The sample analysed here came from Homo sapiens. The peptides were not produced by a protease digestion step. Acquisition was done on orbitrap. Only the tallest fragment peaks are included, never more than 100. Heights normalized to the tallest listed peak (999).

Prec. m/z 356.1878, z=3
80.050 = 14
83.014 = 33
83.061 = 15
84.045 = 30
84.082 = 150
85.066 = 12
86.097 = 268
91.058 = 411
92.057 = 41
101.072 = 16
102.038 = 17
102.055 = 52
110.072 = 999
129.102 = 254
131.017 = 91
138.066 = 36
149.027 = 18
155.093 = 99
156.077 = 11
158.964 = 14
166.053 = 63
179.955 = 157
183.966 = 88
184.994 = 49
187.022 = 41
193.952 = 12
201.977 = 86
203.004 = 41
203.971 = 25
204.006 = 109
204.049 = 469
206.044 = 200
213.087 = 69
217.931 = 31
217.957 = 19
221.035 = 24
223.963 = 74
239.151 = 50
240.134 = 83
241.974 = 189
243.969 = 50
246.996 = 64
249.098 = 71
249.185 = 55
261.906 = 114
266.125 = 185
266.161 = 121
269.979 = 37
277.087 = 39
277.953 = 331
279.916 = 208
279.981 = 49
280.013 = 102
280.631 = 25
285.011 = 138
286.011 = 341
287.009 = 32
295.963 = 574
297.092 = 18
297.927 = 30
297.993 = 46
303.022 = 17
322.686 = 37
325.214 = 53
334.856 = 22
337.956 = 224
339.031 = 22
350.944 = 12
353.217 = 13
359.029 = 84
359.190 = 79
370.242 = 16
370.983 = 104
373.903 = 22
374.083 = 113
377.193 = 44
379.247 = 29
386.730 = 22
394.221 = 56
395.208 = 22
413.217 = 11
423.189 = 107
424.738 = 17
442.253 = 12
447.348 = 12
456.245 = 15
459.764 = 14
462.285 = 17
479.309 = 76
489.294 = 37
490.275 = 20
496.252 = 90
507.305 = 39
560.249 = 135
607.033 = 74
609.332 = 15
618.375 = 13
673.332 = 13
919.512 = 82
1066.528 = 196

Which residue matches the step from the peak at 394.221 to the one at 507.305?
The separation is 113.084, consistent with leucine or isoleucine (L/I) at residue mass 113.084.

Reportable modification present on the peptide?
Yes, the peptide is modified: oxidation on M8.

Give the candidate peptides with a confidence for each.
* HQKIHKEM[Oxidation] (0.99)

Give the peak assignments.
84.045	immonium E-H2O
84.082	immonium K-NH3
86.097	immonium L/I
101.072	immonium Q
102.055	immonium E
110.072	immonium H
166.053	y1
249.098	b2-NH3
266.125	b2
277.087	y2-H2O
280.631	y4²⁺
322.686	b5²⁺
334.856	precursor-CH4SO³⁺
359.190	y3-CH4SO
370.242	QKI internal
377.193	b3-NH3
379.247	KIH internal
386.730	b6²⁺
394.221	b3
423.189	y3
442.253	b7-H2O²⁺
456.245	y7-H2O²⁺
479.309	a4
489.294	b4-H2O
490.275	b4-NH3
496.252	y4-CH4SO
507.305	b4
560.249	y4
609.332	y5-CH4SO
673.332	y5